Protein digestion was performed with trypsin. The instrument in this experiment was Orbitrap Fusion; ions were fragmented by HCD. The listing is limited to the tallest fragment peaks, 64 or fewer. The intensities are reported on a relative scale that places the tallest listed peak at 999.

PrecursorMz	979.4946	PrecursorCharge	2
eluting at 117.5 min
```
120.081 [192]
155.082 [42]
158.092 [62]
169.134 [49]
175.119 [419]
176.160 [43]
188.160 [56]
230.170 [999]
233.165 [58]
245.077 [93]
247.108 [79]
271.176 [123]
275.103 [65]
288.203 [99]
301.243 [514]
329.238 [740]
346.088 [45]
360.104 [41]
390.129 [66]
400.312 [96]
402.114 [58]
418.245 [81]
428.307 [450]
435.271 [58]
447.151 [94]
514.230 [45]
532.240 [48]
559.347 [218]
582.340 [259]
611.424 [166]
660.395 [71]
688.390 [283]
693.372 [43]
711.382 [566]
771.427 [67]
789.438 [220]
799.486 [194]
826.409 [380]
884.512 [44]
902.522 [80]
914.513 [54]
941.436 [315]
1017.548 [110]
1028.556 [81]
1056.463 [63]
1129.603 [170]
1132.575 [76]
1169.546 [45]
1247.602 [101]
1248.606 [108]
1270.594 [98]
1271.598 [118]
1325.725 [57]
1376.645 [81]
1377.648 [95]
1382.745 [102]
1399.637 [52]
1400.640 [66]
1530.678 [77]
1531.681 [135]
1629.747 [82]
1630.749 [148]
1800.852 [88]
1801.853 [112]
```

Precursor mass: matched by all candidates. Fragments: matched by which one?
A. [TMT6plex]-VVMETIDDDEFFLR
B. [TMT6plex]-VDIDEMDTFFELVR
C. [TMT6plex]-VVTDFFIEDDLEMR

A ([TMT6plex]-VVMETIDDDEFFLR).

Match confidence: confident
Assignments: 120.081 immonium F, 158.092 y(1)-17, 175.119 y(1), 230.170 whole tag, 245.077 internal-DE, 271.176 y(2)-17, 288.203 y(2), 301.243 a(1), 329.238 b(1), 346.088 internal-DDD, 360.104 internal-DDE, 400.312 a(2), 418.245 y(3)-17, 428.307 b(2), 435.271 y(3), 559.347 b(3), 582.340 y(4), 660.395 a(4), 688.390 b(4), 693.372 y(5)-18, 711.382 y(5), 771.427 b(5)-18, 789.438 b(5), 826.409 y(6), 884.512 b(6)-18, 902.522 b(6), 941.436 y(7), 1017.548 b(7), 1056.463 y(8), 1132.575 b(8), 1169.546 y(9), 1247.602 b(9), 1248.606 b(9) 13C, 1270.594 y(10), 1271.598 y(10) 13C, 1376.645 b(10), 1377.648 b(10) 13C, 1399.637 y(11), 1400.640 y(11) 13C, 1530.678 y(12), 1531.681 y(12) 13C, 1629.747 y(13), 1630.749 y(13) 13C